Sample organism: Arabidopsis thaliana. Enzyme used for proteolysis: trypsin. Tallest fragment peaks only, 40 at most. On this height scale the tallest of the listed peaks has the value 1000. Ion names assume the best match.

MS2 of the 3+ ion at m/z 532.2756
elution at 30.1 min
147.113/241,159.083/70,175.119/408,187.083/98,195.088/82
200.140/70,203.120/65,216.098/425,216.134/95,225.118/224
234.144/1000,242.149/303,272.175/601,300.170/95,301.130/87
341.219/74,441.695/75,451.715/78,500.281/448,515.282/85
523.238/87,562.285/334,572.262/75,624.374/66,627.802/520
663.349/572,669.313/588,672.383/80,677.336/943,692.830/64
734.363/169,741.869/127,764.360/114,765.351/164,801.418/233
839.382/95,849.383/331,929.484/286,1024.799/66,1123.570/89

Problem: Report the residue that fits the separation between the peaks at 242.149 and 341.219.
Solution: The interval measures 99.070 and matches valine (V), residue mass 99.068.

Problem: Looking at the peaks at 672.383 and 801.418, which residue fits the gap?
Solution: With a residue mass of 129.043, glutamate (E) matches the gap of 129.035.

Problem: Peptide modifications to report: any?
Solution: No.

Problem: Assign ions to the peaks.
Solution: 147.113 y1, 200.140 y2-H2O, 242.149 b2, 341.219 b3, 562.285 y10++, 627.802 y11++, 672.383 y6, 677.336 y12++, 801.418 y7, 929.484 y8, 1123.570 y10

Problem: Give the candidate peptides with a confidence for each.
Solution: LQVMGHQENRPSAK
Posterior probability: 0.99

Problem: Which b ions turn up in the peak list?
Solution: b2 and b3.

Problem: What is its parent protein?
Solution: Putative mitochondrial carrier protein (F14F8_20, Q9LFW2), residues 292 to 305; the same sequence is also encoded elsewhere (other genes: 2).

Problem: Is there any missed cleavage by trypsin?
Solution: No.

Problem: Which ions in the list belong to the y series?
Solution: y1, y6, y7, y8, y10, y11 and y12.